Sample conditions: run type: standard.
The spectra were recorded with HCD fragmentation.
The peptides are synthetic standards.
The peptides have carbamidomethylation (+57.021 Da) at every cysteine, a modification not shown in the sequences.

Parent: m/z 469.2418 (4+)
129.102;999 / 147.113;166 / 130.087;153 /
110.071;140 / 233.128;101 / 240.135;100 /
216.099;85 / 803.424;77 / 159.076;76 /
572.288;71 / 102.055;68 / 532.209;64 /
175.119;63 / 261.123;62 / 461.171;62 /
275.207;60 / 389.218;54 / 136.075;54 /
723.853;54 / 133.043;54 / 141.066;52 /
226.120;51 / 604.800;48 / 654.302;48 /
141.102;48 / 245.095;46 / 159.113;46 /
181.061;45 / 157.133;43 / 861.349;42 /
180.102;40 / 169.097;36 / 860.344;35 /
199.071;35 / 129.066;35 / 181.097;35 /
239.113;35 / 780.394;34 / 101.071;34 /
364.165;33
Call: VSQLTHHQRIHTCEK
Est. probability: 0.90
Calculated mass: 1872.9377 Da
Precursor error: +0.2 ppm
Explained intensity: 54%
Backbone bonds with an ion: 4 of 14
Precursor neutral mass: 1872.938 Da
Order not fixed by the main ion series: V1-Q3, T5-H6, H7-E14
Identified fragments:
129.102;999 (y1-H2O) / 147.113;166 (y1) / 130.087;153 (y1-NH3) /
110.071;140 (Imm-H) / 233.128;101 (none) / 240.135;100 (none) /
216.099;85 (none) / 803.424;77 (none) / 159.076;76 (none) /
572.288;71 (none) / 102.055;68 (Imm-E) / 532.209;64 (none) /
175.119;63 (none) / 261.123;62 (none) / 461.171;62 (none) /
275.207;60 (none) / 389.218;54 (none) / 136.075;54 (none) /
723.853;54 (y11²⁺) / 133.043;54 (Imm-C(cam)) / 141.066;52 (none) /
226.120;51 (none) / 604.800;48 (y9²⁺) / 654.302;48 (none) /
141.102;48 (none) / 245.095;46 (none) / 159.113;46 (a2) /
181.061;45 (none) / 157.133;43 (none) / 861.349;42 (none) /
180.102;40 (none) / 169.097;36 (b2-H2O) / 860.344;35 (none) /
199.071;35 (none) / 129.066;35 (none) / 181.097;35 (none) /
239.113;35 (none) / 780.394;34 (y12²⁺) / 101.071;34 (Imm-Q) /
364.165;33 (none)